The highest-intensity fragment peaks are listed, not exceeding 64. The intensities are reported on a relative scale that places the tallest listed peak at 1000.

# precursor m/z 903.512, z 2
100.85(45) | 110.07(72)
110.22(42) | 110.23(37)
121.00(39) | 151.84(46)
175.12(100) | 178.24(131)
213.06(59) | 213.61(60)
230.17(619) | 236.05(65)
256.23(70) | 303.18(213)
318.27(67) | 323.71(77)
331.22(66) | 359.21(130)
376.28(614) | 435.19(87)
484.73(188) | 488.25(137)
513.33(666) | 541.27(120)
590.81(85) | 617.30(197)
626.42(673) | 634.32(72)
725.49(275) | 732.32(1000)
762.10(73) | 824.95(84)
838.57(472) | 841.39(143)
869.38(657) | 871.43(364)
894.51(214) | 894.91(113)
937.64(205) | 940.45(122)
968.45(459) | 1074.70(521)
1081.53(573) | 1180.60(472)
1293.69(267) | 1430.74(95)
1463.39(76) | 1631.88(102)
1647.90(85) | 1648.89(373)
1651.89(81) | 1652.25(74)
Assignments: y1 = 376.28 | y2 = 513.33 | y3 = 626.42 | y4 = 725.49 | y5 = 838.57 | y6 = 937.64 | y7 = 1074.70 | b1 = 359.21 | b2 = 488.25 | b3 = 617.30 | b4 = 732.32 | b5 = 869.38 | b5^2 = 435.19 | b6 = 968.45 | b6^2 = 484.73 | b7 = 1081.53 | b7^2 = 541.27 | b8 = 1180.60 | b8^2 = 590.81 | b9 = 1293.69 | b10 = 1430.74 | a1 = 331.22 | a5 = 841.39 | p-H2O^2 = 894.51 | immonium H = 110.07 | cleaved tag = 230.17
Best candidate: (tmt)-EEEDHVLVLHK(tmt), high, 99%
Modified residues: a TMT 6/10/11-plex tag on the N-terminus and a TMT 6/10/11-plex tag on K11 | Calculated mass: 1805.0089 Da | Backbone bonds with an ion: 10 of 10 | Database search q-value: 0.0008 | From protein: Protein disulfide-isomerase (P4HB, A0ABI7YP54) | Location: 23-33 | Taxon: Felis catus | Measured neutral mass: 1805.009 Da | Order not fixed by the main ion series: none

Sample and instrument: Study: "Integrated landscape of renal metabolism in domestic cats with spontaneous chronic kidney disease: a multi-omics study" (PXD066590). This sample is of Felis catus origin. Protease: trypsin. Analysis was carried out on Orbitrap Fusion Lumos.